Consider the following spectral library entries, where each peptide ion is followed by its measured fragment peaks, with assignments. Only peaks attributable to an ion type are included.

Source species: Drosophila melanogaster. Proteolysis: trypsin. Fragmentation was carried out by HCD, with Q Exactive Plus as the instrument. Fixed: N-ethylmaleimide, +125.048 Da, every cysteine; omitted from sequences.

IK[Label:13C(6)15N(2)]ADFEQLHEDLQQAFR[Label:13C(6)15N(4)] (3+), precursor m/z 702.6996
185.128=40 y1
250.201=120 b2
277.118=14 int(FE)
321.238=29 b3
332.196=24 y2
334.140=11 int(ADF)
403.233=37 y3
405.176=15 int(FEQ)
436.265=22 b4
463.182=17 int(ADFE)
531.292=50 y4
545.793=19 b9(2+)
577.285=79 y9(2+)
610.315=18 b10(2+)
633.827=22 y10(2+)
665.002=386 y16(3+)
667.828=24 b11(2+)
688.852=17 y11-H2O(2+)
689.349=32 y11-NH3(2+)
696.691=31 precursor-H2O(3+)
724.368=14 b12(2+)
753.376=16 y12-H2O(2+)
762.378=34 y12(2+)
772.434=71 y6
835.912=166 y13(2+)
840.435=24 b7
887.462=106 y7
893.425=179 y14(2+)
919.938=43 y15-H2O(2+)
920.435=64 y15-NH3(2+)
928.944=999 y15(2+)
953.517=24 b8
996.999=102 y16(2+)
1016.504=155 y8
1153.564=149 y9
1266.646=43 y10
1394.708=14 y11
P(correct): 0.99